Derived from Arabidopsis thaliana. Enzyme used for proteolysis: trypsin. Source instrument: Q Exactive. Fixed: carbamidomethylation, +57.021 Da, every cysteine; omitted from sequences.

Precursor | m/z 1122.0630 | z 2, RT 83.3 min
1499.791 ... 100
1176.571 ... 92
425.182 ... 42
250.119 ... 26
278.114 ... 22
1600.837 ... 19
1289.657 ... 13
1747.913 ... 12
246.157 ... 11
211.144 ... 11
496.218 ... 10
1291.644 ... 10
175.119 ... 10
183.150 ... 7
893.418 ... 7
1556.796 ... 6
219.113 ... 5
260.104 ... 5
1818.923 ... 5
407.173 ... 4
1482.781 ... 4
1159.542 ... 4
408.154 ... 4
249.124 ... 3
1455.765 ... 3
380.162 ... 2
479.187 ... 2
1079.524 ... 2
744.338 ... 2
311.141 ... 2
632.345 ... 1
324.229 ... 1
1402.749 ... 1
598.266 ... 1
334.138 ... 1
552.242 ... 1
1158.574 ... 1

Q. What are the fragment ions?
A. y14 (1499.791), y11 (1176.571), b3 (425.182), a2 (250.119), b2 (278.114), y15 (1600.837), y12 (1289.657), y16 (1747.913), y2 (246.157), int. PL (211.144), b4 (496.218), y1 (175.119), int. PL-CO (183.150), y8 (893.418), int. FA (219.113), b2-H2O (260.104), b3-H2O (407.173), y14-NH3 (1482.781), y11-NH3 (1159.542), b3-NH3 (408.154), int. FT (249.124), y10 (1079.524), b6 (744.338), int. YF (311.141), y6 (632.345), int. PLL (324.229), y13 (1402.749), y11-H2O (1158.574)

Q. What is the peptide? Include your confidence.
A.
* NYFAFTPLLPSVTCGTVEAR (prob. 99%)

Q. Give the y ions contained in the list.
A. y1, y2, y6, y8, y10, y11, y12, y13, y14, y15 and y16.

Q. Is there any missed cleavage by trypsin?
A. No, none.